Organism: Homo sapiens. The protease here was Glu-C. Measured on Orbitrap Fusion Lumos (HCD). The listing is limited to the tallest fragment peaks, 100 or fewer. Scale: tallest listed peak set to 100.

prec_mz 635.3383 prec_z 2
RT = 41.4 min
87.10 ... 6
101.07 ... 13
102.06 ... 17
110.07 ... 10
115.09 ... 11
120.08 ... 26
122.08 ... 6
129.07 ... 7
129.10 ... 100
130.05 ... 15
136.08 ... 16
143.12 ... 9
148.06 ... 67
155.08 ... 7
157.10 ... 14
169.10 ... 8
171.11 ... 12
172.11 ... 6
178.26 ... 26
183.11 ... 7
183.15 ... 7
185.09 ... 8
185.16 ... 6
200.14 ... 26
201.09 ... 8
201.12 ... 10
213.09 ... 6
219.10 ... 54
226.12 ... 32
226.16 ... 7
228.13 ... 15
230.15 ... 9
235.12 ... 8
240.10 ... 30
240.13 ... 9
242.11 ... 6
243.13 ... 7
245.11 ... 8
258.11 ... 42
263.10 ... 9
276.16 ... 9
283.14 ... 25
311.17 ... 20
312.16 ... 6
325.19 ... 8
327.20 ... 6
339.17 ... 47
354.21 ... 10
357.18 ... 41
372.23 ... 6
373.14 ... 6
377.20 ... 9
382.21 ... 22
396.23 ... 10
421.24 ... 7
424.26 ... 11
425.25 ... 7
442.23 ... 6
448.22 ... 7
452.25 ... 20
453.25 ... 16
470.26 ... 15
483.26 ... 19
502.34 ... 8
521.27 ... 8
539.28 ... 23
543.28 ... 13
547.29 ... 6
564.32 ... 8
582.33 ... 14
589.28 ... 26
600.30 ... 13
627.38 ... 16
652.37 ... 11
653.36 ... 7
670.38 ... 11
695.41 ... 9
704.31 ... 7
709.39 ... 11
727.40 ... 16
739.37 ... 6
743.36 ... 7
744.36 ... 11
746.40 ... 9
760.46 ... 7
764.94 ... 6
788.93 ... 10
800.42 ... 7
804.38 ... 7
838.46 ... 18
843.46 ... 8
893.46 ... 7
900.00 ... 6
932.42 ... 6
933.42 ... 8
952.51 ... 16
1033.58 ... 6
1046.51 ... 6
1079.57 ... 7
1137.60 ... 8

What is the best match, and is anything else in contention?
EQVISLGPQVAE
Confidence in the match: confident, 99%

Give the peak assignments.
mz,ion
101.07,Q immonium
102.06,a1
130.05,y1-H2O
148.06,y1
201.09,y2-H2O
219.10,y2
240.10,b2-H2O
258.11,b2
283.14,internal GPQ
325.19,internal PQV
339.17,b3-H2O
357.18,b3
382.21,internal GPQV
396.23,internal LGPQ
452.25,b4-H2O
470.26,b4
539.28,b5-H2O
543.28,y5
600.30,y6
652.37,b6-H2O
670.38,b6
709.39,b7-H2O
727.40,b7
800.42,y8
952.51,b9
1033.58,b10-H2O

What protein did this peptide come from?
Small ribosomal subunit protein uS11 (RPS14, P62263), residues 12 to 23.

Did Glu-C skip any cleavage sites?
After E1; 1 in total.